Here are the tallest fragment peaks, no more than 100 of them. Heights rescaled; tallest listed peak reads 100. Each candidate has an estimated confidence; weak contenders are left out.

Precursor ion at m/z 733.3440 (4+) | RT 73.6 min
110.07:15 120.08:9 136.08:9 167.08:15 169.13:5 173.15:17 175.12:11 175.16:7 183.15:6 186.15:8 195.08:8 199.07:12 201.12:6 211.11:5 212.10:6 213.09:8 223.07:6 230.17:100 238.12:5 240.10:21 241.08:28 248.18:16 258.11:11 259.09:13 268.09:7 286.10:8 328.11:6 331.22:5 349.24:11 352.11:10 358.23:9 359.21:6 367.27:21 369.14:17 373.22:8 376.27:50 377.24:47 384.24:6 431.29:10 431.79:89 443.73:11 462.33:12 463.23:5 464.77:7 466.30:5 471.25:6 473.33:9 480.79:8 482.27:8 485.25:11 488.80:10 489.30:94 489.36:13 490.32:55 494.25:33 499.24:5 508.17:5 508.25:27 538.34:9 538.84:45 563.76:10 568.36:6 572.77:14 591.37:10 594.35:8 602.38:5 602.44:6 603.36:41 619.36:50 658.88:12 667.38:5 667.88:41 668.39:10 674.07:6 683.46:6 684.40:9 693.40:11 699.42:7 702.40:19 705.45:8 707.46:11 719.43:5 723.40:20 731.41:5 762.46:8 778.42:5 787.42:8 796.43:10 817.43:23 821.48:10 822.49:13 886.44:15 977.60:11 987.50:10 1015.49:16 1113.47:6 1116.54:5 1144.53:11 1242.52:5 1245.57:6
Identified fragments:
m/z 376.27: y1
m/z 367.27: y2(2+)
m/z 431.79: y3(2+)
m/z 538.34: y5(2+)
m/z 667.38: y7(2+)
m/z 731.41: y8(2+)
m/z 377.24: b1
m/z 490.32: b2
m/z 619.36: b3
m/z 594.35: y6-NH3(2+)
m/z 658.88: y7-NH3(2+)
m/z 787.42: y9-NH3(2+)
m/z 702.40: b4-H3PO4
m/z 817.43: b5-H3PO4
m/z 1113.47: b7-H3PO4
m/z 1242.52: b8-H3PO4
m/z 349.24: a1
m/z 462.33: a2
m/z 591.37: a3
m/z 120.08: immonium F
m/z 230.17: cleaved tag
Best candidate: (+229.16)-FLET(+79.97)DS(+79.97)EEEQEEVNEK(+229.16)K(+229.16)
Probability correct: 0.99
PTMs: a TMT 6/10/11-plex tag on the N-terminus, phosphorylation on T4, phosphorylation on S6, a TMT 6/10/11-plex tag on K16 and a TMT 6/10/11-plex tag on K17
From protein: Nucleolar protein 8 (NOL8, Q76FK4)
Organism: Homo sapiens
Neutral mass: 2929.347 Da
Residues whose order the peaks leave open: T4-E9, V13-N14

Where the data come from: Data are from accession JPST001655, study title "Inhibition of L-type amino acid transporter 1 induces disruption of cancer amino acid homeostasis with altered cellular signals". Organism: Homo sapiens. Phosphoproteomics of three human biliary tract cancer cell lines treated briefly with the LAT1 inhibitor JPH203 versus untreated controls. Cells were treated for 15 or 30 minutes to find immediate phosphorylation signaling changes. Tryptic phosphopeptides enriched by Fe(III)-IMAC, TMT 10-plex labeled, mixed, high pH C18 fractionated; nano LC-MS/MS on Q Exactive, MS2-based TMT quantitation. Experimental condition: material: biliary tract cancer cells; strain: KKU-100; time: 15 min; extract: Fe(III)-IMAC phosphopeptide enrichment. Proteolytic enzyme: trypsin. The instrument was Q Exactive.